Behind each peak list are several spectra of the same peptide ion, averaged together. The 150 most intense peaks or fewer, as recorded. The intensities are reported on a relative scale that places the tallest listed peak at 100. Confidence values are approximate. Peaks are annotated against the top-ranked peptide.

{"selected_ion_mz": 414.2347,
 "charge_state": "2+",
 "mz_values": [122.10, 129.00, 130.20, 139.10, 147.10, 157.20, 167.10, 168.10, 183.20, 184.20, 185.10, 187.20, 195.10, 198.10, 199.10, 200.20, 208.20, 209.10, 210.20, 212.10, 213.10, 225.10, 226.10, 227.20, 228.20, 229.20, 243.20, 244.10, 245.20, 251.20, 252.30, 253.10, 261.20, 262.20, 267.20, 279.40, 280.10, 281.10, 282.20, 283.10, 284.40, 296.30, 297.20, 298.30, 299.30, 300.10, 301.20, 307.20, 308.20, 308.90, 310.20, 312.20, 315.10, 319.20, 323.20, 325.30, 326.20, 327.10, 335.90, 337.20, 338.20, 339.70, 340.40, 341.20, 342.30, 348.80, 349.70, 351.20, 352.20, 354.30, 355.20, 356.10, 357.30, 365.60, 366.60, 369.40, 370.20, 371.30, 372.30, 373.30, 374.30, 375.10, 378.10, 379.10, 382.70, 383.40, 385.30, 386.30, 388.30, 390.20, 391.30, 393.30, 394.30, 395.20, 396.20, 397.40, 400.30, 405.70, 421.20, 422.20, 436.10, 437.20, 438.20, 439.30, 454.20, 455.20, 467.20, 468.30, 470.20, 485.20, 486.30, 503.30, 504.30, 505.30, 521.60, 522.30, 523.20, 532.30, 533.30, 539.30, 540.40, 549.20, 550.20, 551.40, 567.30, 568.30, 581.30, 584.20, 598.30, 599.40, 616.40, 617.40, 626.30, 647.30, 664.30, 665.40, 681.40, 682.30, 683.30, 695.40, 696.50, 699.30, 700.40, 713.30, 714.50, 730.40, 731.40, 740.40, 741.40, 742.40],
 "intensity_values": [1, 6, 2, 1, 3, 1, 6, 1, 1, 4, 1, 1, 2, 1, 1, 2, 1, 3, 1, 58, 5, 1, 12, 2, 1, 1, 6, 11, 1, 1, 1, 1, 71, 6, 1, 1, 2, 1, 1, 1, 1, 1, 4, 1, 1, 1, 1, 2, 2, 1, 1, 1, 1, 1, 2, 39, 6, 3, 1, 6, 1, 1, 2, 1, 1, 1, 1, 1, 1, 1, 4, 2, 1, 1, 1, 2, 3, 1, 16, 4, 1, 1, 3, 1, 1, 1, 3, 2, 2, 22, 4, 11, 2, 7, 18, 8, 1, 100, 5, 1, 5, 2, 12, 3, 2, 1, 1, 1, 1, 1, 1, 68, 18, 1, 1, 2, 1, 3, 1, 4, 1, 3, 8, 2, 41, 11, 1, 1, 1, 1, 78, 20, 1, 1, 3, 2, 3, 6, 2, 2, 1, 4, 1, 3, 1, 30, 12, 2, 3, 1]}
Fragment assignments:
147.10: y1
184.20: a2
212.10: b2
244.10: y2-NH3
261.20: y2
297.20: a3
307.20: b3-H2O
308.20: b3-NH3
325.30: b3
390.20: y3
391.30: y3 iso1
405.70: precursor-H2O 2+
421.20: b4-NH3
422.20: b4-NH3 iso1
438.20: b4
439.30: b4 iso1
503.30: y4
504.30: y4 iso1
539.30: a5
550.20: b5-NH3
567.30: b5
568.30: b5 iso1
616.40: y5
617.40: y5 iso1
664.30: b6-NH3
681.40: b6
730.40: y6
731.40: y6 iso1
Ranked matches: {"PNILENK": "near certain, 99%"}
Molecular formula: C36H62N10O12 | Calculated mass: 826.4549 Da | Share of listed intensity explained: 71% | Bonds covered: 6 of 6 | Protein match: Alpha-enolase (Eno1, P04764) | Order not fixed by the main ion series: none

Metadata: Biological source: Rattus norvegicus. Ion dissociation was performed by CID. MS2 resolution: low (0.5 m/z tolerance).